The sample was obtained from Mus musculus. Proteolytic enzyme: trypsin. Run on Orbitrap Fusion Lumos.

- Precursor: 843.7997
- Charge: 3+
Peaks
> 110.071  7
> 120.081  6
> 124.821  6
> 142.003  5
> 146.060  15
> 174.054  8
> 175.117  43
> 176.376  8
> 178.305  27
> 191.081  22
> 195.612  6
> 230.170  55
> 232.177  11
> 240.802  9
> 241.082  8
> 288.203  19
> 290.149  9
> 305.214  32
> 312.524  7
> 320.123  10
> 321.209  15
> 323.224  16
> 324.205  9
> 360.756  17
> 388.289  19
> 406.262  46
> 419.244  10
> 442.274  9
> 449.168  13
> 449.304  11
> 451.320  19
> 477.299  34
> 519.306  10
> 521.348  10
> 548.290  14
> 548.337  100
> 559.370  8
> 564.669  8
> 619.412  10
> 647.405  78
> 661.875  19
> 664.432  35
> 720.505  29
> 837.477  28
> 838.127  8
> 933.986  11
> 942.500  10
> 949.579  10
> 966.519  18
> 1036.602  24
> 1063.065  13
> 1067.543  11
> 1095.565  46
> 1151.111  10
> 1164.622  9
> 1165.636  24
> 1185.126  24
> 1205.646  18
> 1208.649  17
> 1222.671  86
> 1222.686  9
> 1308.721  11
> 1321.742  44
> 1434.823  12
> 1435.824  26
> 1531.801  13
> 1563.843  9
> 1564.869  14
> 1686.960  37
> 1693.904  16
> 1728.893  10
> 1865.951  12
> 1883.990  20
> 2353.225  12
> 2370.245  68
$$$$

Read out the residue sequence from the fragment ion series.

Neutral mass 2528.377 Da (precursor m/z 843.7997, 3+).

From a start of water plus a proton (19.018), the y ions read from the C-terminal end:
y1 175.117: +156.099 = R
y2 288.203: +113.086 = L/I
y3 720.505: +432.302 = K(+304.21)
y5 949.579: +229.074 = tentatively D + N, order unknown
y6 1036.602: +87.023 = S
y? 1222.671: +186.069 = tentatively W, or A + D, or E + G, order unknown
y? 1321.742: +99.071 = V
y? 1434.823: +113.081 = L/I
Subtracting the last y ion from MH+: 1094.56 = unidentified residues

Series: b; read from: N-terminus; start: a proton (1.007):
b1 406.262: +405.255 = T with the terminal +304.21
b2 477.299: +71.037 = A
b3 548.337: +71.038 = A
b4 647.405: +99.068 = V
b5 837.477: +190.072 = W(+3.99)
b6 966.519: +129.042 = E
b7 1095.565: +129.046 = E
b8 1208.649: +113.084 = L/I

From these steps alone: (+304.21)-TAAVW(+3.99)EELV[186.069]S[229.074]K(+304.21)LR. Read L as L or I.

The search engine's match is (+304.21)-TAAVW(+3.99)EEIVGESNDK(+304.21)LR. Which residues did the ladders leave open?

186.069 Da is GE, whose residues add up to 186.064.
229.074 Da is ND, whose residues add up to 229.070.
Whole peptide: calculated 2528.373 Da, measured 2528.377.

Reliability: fairly high, 90%
Matched peaks:
  548.337 b3+
  1222.671 y8+
  647.405 b4+
  1095.565 b7+
  406.262 b1+
  1321.742 y9+
  175.117 y1+
  477.299 b2+
  305.214 tag ion
  720.505 y3+
  837.477 b5+
  1036.602 y6+
  288.203 y2+
  1205.646 y8-NH3+
  966.519 b6+
  360.756 y3++
  1208.649 b8+
  449.168 int(W(+3.99)EE)
  1434.823 y10+
  1865.951 y13-NH3+
  449.304 a2+
  320.123 int(W(+3.99)E)
  619.412 a4+
  949.579 y5+
  290.149 int(VW(+3.99))
  838.127 parent-NH3+++